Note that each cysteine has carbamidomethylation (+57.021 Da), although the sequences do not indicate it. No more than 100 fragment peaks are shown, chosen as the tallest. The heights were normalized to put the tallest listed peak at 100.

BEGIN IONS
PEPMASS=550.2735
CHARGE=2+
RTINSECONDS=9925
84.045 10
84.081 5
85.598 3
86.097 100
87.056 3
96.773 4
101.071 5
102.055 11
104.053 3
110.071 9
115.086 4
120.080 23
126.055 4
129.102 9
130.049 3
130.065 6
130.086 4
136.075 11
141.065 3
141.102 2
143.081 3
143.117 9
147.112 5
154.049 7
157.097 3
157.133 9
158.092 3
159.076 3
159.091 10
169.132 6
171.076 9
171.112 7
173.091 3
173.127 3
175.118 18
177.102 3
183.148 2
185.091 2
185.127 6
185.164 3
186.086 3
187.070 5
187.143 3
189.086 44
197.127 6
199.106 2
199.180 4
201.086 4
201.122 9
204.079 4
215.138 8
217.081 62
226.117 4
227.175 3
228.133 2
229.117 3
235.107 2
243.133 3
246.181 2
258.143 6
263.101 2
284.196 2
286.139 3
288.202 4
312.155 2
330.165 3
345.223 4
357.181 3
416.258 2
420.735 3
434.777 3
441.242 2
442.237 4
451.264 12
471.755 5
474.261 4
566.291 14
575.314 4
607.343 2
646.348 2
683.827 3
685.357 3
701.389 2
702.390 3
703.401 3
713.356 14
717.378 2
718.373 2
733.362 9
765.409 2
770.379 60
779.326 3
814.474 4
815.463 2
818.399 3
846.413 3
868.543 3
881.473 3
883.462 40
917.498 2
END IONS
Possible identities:
* SELGFDYLR (confident)
Monoisotopic mass: 1098.5346 Da; Precursor mass error: -1.9 ppm; Precursor neutral mass: 1098.532 Da
Identified fragments: imm E-H2O (84.045) | imm L/I (86.097) | imm E (102.055) | imm F (120.080) | imm Y (136.075) | internal-LG-CO (143.117) | y1-NH3 (158.092) | internal-LG (171.112) | y1 (175.118) | a2 (189.086) | internal-EL-CO (215.138) | b2 (217.081) | internal-FD-CO (235.107) | internal-EL (243.133) | internal-FD (263.101) | y2 (288.202) | b3-H2O (312.155) | b3 (330.165) | y5²⁺ (357.181) | y7²⁺ (442.237) | y3 (451.264) | y4 (566.291) | y5 (713.356) | y6 (770.379) | y7 (883.462)

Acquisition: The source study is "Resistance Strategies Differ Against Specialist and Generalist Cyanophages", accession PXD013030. Proteolysis: trypsin. Data were collected with HCD fragmentation on Q Exactive.